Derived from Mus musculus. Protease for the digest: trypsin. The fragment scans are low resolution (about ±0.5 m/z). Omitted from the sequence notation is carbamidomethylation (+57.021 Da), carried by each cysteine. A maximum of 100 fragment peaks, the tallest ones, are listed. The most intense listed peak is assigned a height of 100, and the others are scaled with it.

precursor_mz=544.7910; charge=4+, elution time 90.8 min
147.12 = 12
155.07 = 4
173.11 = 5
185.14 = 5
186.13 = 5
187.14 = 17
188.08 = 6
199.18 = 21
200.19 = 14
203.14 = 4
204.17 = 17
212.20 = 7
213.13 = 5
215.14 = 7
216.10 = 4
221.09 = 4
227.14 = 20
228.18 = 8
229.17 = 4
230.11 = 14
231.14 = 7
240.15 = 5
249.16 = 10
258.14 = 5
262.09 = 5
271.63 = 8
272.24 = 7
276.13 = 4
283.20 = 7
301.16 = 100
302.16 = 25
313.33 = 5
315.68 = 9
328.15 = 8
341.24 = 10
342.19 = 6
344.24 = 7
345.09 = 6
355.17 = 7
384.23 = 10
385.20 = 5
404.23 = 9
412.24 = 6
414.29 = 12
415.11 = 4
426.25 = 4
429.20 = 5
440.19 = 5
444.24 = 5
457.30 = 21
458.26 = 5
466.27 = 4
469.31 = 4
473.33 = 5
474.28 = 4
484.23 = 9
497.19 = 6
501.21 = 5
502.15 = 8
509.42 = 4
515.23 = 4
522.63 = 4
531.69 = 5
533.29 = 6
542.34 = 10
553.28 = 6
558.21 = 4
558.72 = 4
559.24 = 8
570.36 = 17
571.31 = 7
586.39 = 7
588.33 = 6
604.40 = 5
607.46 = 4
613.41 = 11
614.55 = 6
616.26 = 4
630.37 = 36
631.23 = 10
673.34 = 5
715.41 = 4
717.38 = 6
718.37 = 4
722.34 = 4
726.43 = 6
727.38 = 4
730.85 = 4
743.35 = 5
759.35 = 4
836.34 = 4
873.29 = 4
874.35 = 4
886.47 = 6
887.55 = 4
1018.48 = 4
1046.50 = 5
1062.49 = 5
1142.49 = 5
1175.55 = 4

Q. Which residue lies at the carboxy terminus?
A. The residue is lysine (K).

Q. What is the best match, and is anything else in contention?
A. TKNLLFNDNTECLAKIPGK
Match confidence: almost certain, 99%

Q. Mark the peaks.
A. 147.12 is y1, 204.17 is y2, 301.16 is y3, 414.29 is y4, 542.34 is y5, 613.41 is y6, 886.47 is y8, 559.24 is y10++, 673.34 is y12++, 230.11 is b2, 344.24 is b3, 457.30 is b4, 570.36 is b5, 186.13 is y2-H2O, 187.14 is y2-NH3, 283.20 is y3-H2O, 415.11 is y4 iso1, 458.26 is b4 iso1, 571.31 is b5 iso1, 887.55 is y8 iso1

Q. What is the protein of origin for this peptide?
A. Lactotransferrin (Ltf, P08071), residues 654 to 672.

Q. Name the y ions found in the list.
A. y1, y2, y3, y4, y5, y6, y8, y10 and y12.

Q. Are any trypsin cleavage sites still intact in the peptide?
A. Uncut after K2 and K15; total 2.